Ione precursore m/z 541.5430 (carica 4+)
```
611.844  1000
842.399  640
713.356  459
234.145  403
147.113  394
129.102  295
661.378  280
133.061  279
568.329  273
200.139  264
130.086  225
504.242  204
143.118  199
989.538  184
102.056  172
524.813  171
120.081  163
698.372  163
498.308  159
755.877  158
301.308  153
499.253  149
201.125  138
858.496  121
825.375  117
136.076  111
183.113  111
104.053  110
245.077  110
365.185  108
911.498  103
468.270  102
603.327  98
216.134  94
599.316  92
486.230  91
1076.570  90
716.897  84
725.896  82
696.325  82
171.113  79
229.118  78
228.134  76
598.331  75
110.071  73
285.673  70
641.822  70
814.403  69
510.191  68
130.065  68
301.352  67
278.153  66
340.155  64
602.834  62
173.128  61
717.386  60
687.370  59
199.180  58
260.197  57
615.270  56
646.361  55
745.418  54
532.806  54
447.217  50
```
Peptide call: NLRDVDEVSSLLRTSIMSK
Chance of being right: 0.99
Modifications: none
Monoisotopic mass: 2162.1365 Da
Precursor error: +2.9 ppm
Intensity explained: 65%
Bonds covered: 11 of 18
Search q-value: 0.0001
Annotated peaks:
```
611.844  1000 "y11^2"
842.399  640 "b7"
713.356  459 "b6"
234.145  403 "y2"
147.113  394 "y1"
129.102  295 "y1-H2O"
661.378  280 "y12^2"
133.061  279 "n/a"
568.329  273 "y10^2"
200.139  264 "a2"
130.086  225 "y1-NH3"
504.242  204 "n/a"
143.118  199 "n/a"
989.538  184 "n/a"
102.056  172 "Imm-E"
524.813  171 "y9^2"
120.081  163 "n/a"
698.372  163 "n/a"
498.308  159 "n/a"
755.877  158 "n/a"
301.308  153 "n/a"
499.253  149 "n/a"
201.125  138 "internal-SL"
858.496  121 "n/a"
825.375  117 "b7-NH3"
136.076  111 "n/a"
183.113  111 "internal-SL-H2O"
104.053  110 "Imm-M"
245.077  110 "internal-DE"
365.185  108 "y3"
911.498  103 "n/a"
468.270  102 "y8^2"
603.327  98 "y11-NH3^2"
216.134  94 "y2-H2O"
599.316  92 "n/a"
486.230  91 "internal-RDVD"
1076.570  90 "n/a"
716.897  84 "y13-H2O^2"
725.896  82 "y13^2"
696.325  82 "b6-NH3"
171.113  79 "n/a"
229.118  78 "internal-EV"
228.134  76 "b2"
598.331  75 "b5"
110.071  73 "n/a"
285.673  70 "n/a"
641.822  70 "n/a"
814.403  69 "a7"
510.191  68 "n/a"
130.065  68 "n/a"
301.352  67 "n/a"
278.153  66 "n/a"
340.155  64 "n/a"
602.834  62 "y11-H2O^2"
173.128  61 "internal-SL-CO"
717.386  60 "y13-NH3^2"
687.370  59 "n/a"
199.180  58 "n/a"
260.197  57 "n/a"
615.270  56 "n/a"
646.361  55 "n/a"
745.418  54 "n/a"
532.806  54 "n/a"
447.217  50 "n/a"
```

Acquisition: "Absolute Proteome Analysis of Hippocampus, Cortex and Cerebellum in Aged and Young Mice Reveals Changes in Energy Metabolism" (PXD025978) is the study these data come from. Sample organism: Mus musculus. The sample: strain: C57BL/10J; extract: SDS lysate, MED FASP LysC and trypsin digest. Digestion was done with trypsin. These are HCD spectra acquired on Q Exactive HF.